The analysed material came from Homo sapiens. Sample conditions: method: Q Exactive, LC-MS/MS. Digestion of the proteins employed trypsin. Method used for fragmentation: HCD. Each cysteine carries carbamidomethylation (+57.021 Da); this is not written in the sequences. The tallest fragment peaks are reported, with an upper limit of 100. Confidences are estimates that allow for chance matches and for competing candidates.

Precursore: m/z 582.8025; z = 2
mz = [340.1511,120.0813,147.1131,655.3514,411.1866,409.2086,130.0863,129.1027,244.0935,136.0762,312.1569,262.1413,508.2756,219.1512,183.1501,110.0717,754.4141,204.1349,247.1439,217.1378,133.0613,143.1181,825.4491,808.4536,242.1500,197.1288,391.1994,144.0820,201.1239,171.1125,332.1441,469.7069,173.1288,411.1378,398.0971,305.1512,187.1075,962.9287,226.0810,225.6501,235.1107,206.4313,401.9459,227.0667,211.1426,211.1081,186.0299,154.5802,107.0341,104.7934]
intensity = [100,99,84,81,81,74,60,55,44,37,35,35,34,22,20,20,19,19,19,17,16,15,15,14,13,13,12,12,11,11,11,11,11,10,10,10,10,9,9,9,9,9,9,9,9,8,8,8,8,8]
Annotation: {"120.0813": "Imm-F", "129.1027": "y(1)-H2O+", "130.0863": "y(1)-NH3+", "143.1181": "int. VA-CO", "147.1131": "y(1)+", "171.1125": "int. VA", "219.1512": "int. VF-CO", "247.1439": "int. VF", "262.1413": "y(2)+", "312.1569": "a(3)+", "340.1511": "b(3)+", "391.1994": "y(3)-H2O+", "409.2086": "y(3)+", "411.1866": "b(4)+", "508.2756": "y(4)+", "655.3514": "y(5)+", "754.4141": "y(6)+", "825.4491": "y(7)+"}
Match: [Gln->pyro-Glu]-QEVAVFVFDK (confident)
Calculated monoisotopic mass: 1163.5863 Da
Mass error: +3.6 ppm
Intensity explained: 67%
Bonds covered: 7 of 9
Neutral mass: 1163.590 Da
Residues the ladder does not order: Q1-V3